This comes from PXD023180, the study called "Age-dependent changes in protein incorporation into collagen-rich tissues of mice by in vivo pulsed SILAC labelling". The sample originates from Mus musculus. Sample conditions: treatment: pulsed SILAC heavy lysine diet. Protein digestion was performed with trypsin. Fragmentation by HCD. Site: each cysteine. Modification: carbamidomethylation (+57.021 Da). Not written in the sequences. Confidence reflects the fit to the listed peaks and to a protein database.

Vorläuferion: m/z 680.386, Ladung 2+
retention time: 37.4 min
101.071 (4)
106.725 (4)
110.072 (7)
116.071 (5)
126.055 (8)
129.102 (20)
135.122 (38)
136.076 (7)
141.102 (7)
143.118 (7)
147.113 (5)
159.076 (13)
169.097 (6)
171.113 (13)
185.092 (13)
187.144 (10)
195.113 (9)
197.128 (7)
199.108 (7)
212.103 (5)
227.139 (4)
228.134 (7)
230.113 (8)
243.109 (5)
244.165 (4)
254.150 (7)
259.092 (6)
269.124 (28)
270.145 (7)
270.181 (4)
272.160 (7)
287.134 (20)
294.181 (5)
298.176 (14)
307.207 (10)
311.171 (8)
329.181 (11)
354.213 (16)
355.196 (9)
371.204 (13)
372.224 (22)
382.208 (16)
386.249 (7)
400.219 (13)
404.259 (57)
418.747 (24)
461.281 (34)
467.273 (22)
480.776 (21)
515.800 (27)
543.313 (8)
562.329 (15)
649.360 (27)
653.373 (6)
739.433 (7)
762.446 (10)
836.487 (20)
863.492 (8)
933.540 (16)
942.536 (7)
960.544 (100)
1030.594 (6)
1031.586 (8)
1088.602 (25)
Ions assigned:
* 135.12 = y1-H2O
* 141.10 = internal AP-CO
* 143.12 = internal GI-CO
* 159.08 = b2
* 169.10 = internal AP
* 171.11 = internal GI
* 195.11 = internal PP
* 199.11 = internal PT
* 228.13 = internal GIG
* 244.17 = a3
* 254.15 = b3-H2O
* 270.15 = internal APT
* 272.16 = b3
* 307.21 = y3
* 311.17 = b4-H2O
* 329.18 = b4
* 372.22 = a5
* 382.21 = b5-H2O
* 386.25 = y4-H2O
* 400.22 = b5
* 404.26 = y4
* 461.28 = y5
* 480.78 = y10++
* 562.33 = y6
* 649.36 = y7
* 762.45 = y8
* 863.49 = y9
* 942.54 = y10-H2O
* 960.54 = y10
* 1031.59 = y11
* 1088.60 = y12
Shortlist:
* TGIGAPTISTGPPGK[Label:13C(6)], 90%
Modified residues: a heavy SILAC label on K15; Chemical formula: C53[13C]6H100N16O20; Monoisotopic mass: 1358.7501 Da; Bonds covered: 11 of 14; From protein: Chitinase-like protein 3 (Chil3, O35744); Residues: 279-293; Species: Mus musculus; Observed mass: 1358.757 Da; Order not fixed by the main ion series: T1-G2, P13-K15